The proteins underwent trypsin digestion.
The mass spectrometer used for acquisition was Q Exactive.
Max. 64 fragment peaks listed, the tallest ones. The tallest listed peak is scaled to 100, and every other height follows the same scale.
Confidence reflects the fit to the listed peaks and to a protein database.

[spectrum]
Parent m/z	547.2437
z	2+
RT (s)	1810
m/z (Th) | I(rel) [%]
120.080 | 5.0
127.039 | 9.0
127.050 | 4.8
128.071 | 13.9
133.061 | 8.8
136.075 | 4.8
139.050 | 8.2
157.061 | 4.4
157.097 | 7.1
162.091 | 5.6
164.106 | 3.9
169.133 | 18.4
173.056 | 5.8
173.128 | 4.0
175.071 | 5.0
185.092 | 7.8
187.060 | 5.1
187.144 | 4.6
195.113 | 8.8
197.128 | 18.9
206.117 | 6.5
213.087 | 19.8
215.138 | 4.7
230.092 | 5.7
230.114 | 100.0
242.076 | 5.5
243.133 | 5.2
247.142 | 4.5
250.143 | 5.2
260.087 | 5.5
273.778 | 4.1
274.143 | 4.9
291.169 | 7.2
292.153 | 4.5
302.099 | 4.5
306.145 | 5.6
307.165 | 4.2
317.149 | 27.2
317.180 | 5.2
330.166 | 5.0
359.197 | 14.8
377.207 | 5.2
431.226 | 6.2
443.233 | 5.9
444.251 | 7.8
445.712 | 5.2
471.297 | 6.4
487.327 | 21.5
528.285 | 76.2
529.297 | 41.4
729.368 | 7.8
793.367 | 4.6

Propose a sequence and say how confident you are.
{"GDSSSPVFSPN": "99%"}

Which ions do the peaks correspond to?
imm. F = 120.080, y1 = 133.061, b2 = 173.056, y2-NH3 = 213.087, y2 = 230.114, b3-H2O = 242.076, b3 = 260.087, y3 = 317.149, internal SPVF = 431.226, internal PVFSP = 528.285

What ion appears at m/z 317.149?
m/z 317.149 is y3: the last 3 residues (SPN), charge 1+.

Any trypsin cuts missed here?
Count: 0.